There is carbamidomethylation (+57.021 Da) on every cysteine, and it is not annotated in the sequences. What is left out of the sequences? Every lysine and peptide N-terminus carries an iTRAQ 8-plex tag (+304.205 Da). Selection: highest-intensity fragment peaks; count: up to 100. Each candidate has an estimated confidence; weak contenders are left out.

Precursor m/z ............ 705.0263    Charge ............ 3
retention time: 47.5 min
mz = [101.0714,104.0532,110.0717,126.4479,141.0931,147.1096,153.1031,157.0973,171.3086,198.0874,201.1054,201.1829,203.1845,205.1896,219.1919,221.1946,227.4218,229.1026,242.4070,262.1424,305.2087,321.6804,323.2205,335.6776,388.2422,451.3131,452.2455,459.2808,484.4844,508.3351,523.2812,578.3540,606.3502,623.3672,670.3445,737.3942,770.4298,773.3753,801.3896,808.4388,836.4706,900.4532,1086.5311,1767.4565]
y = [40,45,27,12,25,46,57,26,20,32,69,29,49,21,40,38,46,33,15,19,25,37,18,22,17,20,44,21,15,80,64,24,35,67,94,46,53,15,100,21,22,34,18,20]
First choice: M[+15.9949]AFMVQSPMFDGK - confident, 99%
Elemental formula: C80[13C]14H149N21[15N]2O25S3; Theoretical neutral mass: 2112.0667 Da; Error: -4.6 ppm; Cleavages seen: 9 of 12; Measured neutral mass: 2112.057 Da
Fragment annotation: Imm-Q at 101.07 | Imm-M at 104.05 | whole tag at 305.21 | y1 at 451.31 | b1 at 452.25 | b2-CH4SO at 459.28 | y2 at 508.34 | b2 at 523.28 | b3-CH4SO at 606.35 | y3 at 623.37 | b3 at 670.34 | b4-CH4SO at 737.39 | y4 at 770.43 | b4 at 801.39 | b5 at 900.45

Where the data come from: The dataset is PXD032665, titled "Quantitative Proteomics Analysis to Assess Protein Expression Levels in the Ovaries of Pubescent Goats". The sample was prepared from Capra hircus. Recorded for this sample: strain: Anhui white goat; material: ovary; itraq mix: prepubertal and pubertal ovaries. Proteins were digested with trypsin. The peptides were measured on Q Exactive HF.